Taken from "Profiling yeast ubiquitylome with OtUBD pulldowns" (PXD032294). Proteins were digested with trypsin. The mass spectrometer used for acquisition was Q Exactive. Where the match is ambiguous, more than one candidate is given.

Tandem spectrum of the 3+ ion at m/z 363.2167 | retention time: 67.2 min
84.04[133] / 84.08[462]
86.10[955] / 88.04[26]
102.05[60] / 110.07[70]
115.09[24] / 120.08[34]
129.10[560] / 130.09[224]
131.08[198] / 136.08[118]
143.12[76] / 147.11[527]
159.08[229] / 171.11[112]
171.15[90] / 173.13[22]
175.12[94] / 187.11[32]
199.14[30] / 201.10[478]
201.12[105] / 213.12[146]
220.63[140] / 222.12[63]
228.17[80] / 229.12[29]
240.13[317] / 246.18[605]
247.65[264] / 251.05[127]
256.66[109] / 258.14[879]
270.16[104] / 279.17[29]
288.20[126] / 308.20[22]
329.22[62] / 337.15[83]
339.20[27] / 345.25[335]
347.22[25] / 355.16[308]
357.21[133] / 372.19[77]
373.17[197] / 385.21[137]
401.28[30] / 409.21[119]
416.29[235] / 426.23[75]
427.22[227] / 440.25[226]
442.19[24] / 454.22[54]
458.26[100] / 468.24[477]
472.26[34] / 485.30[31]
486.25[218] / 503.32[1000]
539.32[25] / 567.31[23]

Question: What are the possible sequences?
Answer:
1. EKDIVSAVVK, 99%

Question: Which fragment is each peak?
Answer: 503.32 -> y5, 86.10 -> imm(L/I), 258.14 -> b2, 246.18 -> y2, 129.10 -> y1-H2O, 147.11 -> y1, 468.24 -> b4-H2O, 84.08 -> imm(K-NH3), 345.25 -> y3, 240.13 -> b2-H2O, 355.16 -> b3-H2O, 416.29 -> y4, 159.08 -> int(SA), 130.09 -> y1-NH3, 486.25 -> b4, 131.08 -> int(SA-CO), 373.17 -> b3, 84.04 -> imm(E-H2O), 357.21 -> precursor-H2O³⁺, 171.11 -> int(AV), 201.12 -> int(DI-CO), 458.26 -> a4, 171.15 -> int(VV-CO), 228.17 -> y2-H2O, 143.12 -> int(AV-CO), 102.05 -> a1, 187.11 -> int(VS), 485.30 -> y5-H2O, 199.14 -> int(VV), 229.12 -> int(DI), 88.04 -> imm(D), 567.31 -> b5-H2O, 173.13 -> y3²⁺

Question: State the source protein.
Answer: Alcohol dehydrogenase 2 (ADH2, P00331), residues 225 to 234.

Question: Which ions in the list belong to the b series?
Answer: b2, b3 and b4.

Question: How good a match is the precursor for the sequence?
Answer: Using the theoretical m/z of 363.2168, one obtains an error of -0.2 ppm.

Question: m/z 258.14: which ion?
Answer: Identity of m/z 258.14: b2 - the first 2 residues (EK), charge 1+.